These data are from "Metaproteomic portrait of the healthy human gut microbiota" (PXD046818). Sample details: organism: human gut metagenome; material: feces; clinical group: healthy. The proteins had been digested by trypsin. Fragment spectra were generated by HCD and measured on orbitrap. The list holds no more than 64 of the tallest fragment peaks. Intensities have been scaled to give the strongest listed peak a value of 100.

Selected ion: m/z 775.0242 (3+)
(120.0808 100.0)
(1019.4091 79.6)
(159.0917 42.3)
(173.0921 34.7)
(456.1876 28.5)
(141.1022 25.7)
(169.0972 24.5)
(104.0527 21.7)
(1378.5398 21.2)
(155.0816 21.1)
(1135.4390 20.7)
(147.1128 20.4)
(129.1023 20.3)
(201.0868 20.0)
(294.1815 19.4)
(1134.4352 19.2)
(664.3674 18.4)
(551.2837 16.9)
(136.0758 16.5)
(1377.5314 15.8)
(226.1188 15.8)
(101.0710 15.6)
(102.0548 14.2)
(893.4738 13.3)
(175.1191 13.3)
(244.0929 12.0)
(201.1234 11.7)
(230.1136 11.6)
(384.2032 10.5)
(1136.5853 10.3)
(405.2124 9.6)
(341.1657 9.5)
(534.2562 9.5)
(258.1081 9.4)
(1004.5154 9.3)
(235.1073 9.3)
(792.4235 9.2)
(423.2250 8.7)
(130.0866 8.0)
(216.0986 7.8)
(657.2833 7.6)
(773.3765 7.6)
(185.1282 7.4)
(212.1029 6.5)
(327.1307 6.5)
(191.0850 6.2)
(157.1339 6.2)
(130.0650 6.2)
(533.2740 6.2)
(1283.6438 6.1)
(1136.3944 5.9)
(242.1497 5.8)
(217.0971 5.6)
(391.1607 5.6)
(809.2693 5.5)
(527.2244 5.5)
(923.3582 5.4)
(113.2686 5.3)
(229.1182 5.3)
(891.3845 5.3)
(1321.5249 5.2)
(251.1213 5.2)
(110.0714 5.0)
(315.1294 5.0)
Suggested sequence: AEGGSSSVFSMFDQTQIQEFK (firm)
PTMs: none
Molecular formula: C101H151N25O36S
Theoretical neutral mass: 2322.0474 Da
Precursor error: +1.4 ppm
Backbone bonds with an ion: 10 of 20
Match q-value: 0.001
Order not shown by the fragments: A1-E2, S5-Q14
Peak labels: 147.1128 (y1+); 294.1815 (y2+); 423.2250 (y3+); 551.2837 (y4+); 664.3674 (y5+); 792.4235 (y6+); 893.4738 (y7+); 201.0868 (b2+); 258.1081 (b3+); 315.1294 (b4+); 129.1023 (y1-H2O+); 130.0866 (y1-NH3+); 405.2124 (y3-H2O+); 533.2740 (y4-H2O+); 534.2562 (y4-NH3+); 1004.5154 (y8-NH3+); 657.2833 (b8-H2O+); 891.3845 (b10-H2O+); 173.0921 (a2+); 230.1136 (a3+); 244.0929 (internal EGG); 391.1607 (internal FDQ); 101.0710 (Q immonium); 102.0548 (E immonium); 104.0527 (M immonium); 120.0808 (F immonium)